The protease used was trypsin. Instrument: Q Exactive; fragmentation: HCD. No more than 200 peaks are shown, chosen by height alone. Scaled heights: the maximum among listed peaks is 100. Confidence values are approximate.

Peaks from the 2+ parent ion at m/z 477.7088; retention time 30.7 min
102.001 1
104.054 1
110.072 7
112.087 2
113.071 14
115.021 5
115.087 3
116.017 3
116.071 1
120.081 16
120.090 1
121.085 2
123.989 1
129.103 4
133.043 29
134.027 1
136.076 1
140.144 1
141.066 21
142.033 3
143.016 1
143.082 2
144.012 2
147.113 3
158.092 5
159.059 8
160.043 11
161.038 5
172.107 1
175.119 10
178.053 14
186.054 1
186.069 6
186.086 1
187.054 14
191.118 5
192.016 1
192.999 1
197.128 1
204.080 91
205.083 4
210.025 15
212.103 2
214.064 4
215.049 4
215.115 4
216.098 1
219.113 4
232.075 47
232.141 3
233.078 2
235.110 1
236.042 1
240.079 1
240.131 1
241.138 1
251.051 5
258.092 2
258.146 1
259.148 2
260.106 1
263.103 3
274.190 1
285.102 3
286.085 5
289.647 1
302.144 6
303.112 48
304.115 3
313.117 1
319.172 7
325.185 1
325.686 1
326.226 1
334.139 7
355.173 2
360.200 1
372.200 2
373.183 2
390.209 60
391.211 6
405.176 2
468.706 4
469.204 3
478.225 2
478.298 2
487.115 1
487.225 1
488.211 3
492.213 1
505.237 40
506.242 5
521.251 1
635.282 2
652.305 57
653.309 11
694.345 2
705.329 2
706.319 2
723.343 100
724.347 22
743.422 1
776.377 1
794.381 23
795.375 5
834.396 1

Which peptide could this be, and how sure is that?
C(+57.02)AAFDASGR
Match confidence: confident

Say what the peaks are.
{"112.087": "R-NH3 immonium", "115.087": "int. AA-CO", "120.081": "F immonium", "121.085": "F immonium isotope", "133.043": "a1", "143.082": "int. AA", "158.092": "y1-NH3", "175.119": "y1", "191.118": "int. AF-CO", "204.080": "a2", "205.083": "a2 isotope", "214.064": "b2-H2O", "215.115": "y2-NH3", "216.098": "int. ASG", "219.113": "int. AF", "232.075": "b2", "232.141": "y2", "233.078": "b2 isotope", "235.110": "int. FD-CO", "263.103": "int. FD", "285.102": "b3-H2O", "302.144": "y3-NH3", "303.112": "b3", "304.115": "b3 isotope", "319.172": "y3", "334.139": "int. AFD", "372.200": "y4-H2O", "373.183": "y4-NH3", "390.209": "y4", "391.211": "y4 isotope", "405.176": "int. AAFD", "468.706": "precursor-H2O++", "469.204": "precursor-H2O++ isotope", "487.225": "y5-H2O", "488.211": "y5-NH3", "505.237": "y5", "506.242": "y5 isotope", "635.282": "y6-NH3", "652.305": "y6", "653.309": "y6 isotope", "705.329": "y7-H2O", "706.319": "y7-NH3", "723.343": "y7", "724.347": "y7 isotope", "776.377": "y8-H2O", "794.381": "y8"}

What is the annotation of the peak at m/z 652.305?
m/z 652.305 is identified as y6, representing the last 6 residues (FDASGR), charge 1+.

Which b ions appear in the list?
b2 and b3.

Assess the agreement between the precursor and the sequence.
Since the calculated m/z is 477.7085, the error works out to +0.6 ppm.